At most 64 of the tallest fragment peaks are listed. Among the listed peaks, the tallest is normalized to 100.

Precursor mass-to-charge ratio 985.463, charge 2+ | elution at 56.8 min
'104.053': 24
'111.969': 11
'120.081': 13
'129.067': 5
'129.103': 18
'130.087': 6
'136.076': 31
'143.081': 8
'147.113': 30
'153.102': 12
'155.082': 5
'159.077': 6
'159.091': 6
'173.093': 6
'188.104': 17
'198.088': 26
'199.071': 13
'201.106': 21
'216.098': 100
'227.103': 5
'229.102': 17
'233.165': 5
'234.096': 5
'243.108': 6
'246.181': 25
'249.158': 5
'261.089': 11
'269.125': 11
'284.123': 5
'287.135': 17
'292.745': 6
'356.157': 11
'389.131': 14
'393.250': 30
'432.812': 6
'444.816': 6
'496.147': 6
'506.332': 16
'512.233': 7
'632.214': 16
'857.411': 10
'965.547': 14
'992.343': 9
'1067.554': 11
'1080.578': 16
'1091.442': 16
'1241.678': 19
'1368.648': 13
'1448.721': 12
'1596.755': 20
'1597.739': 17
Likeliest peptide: NTASPMC[+57.0215]QDTGMAVLFVK, 0.99
Modifications: carbamidomethylation on C7
Molecular formula: C83H136N22O27S3
Intensity explained: 68%
Protein match: Fumarate hydratase (TPE_2044, S6A161)
Residues whose order the peaks leave open: N1-T2, P5-M6, C7-Q8, T10-V14
Fragment matches:
* 104.053 = immonium M
* 120.081 = immonium F
* 129.103 = y1-18
* 130.087 = y1-17
* 147.113 = y1
* 155.082 = internal-TA-18
* 159.077 = internal-AS
* 173.093 = internal-TA
* 188.104 = a2
* 198.088 = b2-18
* 199.071 = b2-17
* 201.106 = internal-PM-28
* 216.098 = b2
* 229.102 = internal-PM
* 246.181 = y2
* 269.125 = b3-18
* 287.135 = b3
* 356.157 = b4-18
* 389.131 = internal-PMC[+57.0215]
* 393.250 = y3
* 506.332 = y4
* 632.214 = internal-PMC[+57.0215]QD
* 965.547 = y9
* 1080.578 = y10
* 1368.648 = y12
* 1596.755 = y14

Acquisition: Recorded for this sample: organism: Treponema pedis; material: cell pellet. The protein sample was treated with trypsin for digestion. Measured on Q Exactive.